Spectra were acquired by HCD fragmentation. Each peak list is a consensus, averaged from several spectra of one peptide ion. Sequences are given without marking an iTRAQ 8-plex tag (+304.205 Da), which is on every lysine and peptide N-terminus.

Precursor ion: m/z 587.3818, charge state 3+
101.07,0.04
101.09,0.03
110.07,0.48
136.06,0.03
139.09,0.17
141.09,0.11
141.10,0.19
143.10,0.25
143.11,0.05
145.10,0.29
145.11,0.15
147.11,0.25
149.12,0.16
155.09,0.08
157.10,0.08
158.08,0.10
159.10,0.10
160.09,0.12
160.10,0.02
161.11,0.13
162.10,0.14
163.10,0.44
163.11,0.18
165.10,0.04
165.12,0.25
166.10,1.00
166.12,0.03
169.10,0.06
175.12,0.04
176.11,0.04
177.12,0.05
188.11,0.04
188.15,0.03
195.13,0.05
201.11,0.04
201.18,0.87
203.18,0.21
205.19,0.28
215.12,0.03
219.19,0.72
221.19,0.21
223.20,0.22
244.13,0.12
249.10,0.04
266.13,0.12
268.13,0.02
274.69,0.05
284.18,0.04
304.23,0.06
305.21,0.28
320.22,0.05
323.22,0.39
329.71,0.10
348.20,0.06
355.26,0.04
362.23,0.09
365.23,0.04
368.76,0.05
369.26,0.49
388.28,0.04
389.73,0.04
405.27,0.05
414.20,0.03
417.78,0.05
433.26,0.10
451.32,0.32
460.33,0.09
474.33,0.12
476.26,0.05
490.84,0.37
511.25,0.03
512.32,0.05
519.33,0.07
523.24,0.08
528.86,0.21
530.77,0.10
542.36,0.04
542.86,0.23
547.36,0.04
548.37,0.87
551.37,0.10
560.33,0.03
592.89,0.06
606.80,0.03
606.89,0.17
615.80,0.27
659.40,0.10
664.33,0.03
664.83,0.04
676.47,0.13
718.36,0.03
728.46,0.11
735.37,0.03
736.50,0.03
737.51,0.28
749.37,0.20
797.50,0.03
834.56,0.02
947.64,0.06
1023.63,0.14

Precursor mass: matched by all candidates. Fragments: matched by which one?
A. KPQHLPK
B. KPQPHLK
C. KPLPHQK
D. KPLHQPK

KPLHQPK, choice D. Matched b and y ion counts: 10 for A, 7 for B, 9 for C and 13 for D.

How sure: confident, 98%
Peak identities:
y2	548.37
b1²⁺	369.26
imm(H)	110.07
y1	451.32
cleaved tag	305.21
b1	737.51
b4²⁺	542.86
b5²⁺	606.89
y6	1023.63
b3²⁺	474.33
y3-NH3	659.40
internal PLH	348.20
b3	947.64
y6²⁺	512.32
y2²⁺	274.69
b2²⁺	417.78
internal PLHQ	476.26
imm(Q)	101.07
b2	834.56